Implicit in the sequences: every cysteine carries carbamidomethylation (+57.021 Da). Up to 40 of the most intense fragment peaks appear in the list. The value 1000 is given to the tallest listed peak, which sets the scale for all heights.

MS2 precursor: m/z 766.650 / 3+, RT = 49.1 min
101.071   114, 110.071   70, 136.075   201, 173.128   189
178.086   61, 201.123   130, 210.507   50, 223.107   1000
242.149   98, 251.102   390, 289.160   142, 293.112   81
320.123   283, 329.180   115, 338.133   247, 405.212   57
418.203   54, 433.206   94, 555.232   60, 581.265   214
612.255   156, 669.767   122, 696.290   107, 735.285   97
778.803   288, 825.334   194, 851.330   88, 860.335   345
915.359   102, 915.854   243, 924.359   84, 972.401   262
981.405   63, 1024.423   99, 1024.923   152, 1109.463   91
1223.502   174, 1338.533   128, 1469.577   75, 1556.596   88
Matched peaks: 289.160: y3+ +GGR, 418.203: y4+ +Q(+0.98), 581.265: y5+ +Y, 696.290: y6+ +D, 825.334: y7+ +E, 972.401: y8+ +F, 1109.463: y9+ +H, 555.232: y9++, 1223.502: y11+ +GG, 612.255: y11++, 1338.533: y12+ +D, 669.767: y12++, 101.071: imm Q, 110.071: imm H, 136.075: imm Y
Best match: TYAVQYSM(+15.99)DGGHFEDYQ(+0.98)GGR
Confidence: very likely, 90%
PTMs: oxidation on M8 and deamidation on Q17
Calculated monoisotopic mass: 2296.9331 Da
From protein: Uncharacterized protein LOC116298543 (LOC116298543, A0A6P8ICS9)
Observed mass: 2296.928 Da

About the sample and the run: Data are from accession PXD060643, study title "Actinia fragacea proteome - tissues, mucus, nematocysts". In terms of species, the sample is from Actinia fragacea. Protein cleavage by trypsin. Measured on Q Exactive HF (HCD).